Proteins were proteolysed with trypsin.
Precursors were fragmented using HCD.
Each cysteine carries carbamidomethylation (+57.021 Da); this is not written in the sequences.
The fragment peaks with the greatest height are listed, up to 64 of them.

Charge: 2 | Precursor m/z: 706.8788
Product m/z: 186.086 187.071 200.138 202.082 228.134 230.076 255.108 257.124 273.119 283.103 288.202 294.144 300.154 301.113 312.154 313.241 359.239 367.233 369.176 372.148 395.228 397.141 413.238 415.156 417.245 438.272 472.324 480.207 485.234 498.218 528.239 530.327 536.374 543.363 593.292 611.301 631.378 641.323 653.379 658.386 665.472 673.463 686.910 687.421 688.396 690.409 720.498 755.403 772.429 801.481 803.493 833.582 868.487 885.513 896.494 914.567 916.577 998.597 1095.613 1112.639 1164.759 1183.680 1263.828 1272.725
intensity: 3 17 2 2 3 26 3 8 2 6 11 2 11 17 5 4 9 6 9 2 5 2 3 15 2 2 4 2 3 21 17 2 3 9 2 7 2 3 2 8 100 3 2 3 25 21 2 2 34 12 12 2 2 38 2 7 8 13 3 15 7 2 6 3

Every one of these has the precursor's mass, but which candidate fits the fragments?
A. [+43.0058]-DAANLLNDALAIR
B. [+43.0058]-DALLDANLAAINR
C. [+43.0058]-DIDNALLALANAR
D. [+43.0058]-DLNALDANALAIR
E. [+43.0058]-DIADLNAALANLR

[+43.0058]-DAANLLNDALAIR (A). Count the b and y ions that match: 15 for A, 2 for B, 0 for C, 4 for D and 1 for E.

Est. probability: 99%
Identified fragments:
m/z 288.202: y2 +IR
m/z 359.239: y3 +A
m/z 472.324: y4 +L
m/z 543.363: y5 +A
m/z 658.386: y6 +D
m/z 772.429: y7 +N
m/z 885.513: y8 +L
m/z 998.597: y9 +L
m/z 1112.639: y10 +N
m/z 1183.680: y11 +A
m/z 230.076: b2 +[+43.0058]-DA
m/z 301.113: b3 +A
m/z 415.156: b4 +N
m/z 528.239: b5 +L
m/z 641.323: b6 +L
m/z 755.403: y7-NH3
m/z 868.487: y8-NH3
m/z 1095.613: y10-NH3
m/z 283.103: b3-H2O
m/z 397.141: b4-H2O
m/z 202.082: a2
m/z 273.119: a3
m/z 186.086: int(AN)
m/z 187.071: int(DA)
m/z 200.138: int(NL-CO)
m/z 228.134: int(NL)
m/z 257.124: int(AAN)
m/z 300.154: int(DAL)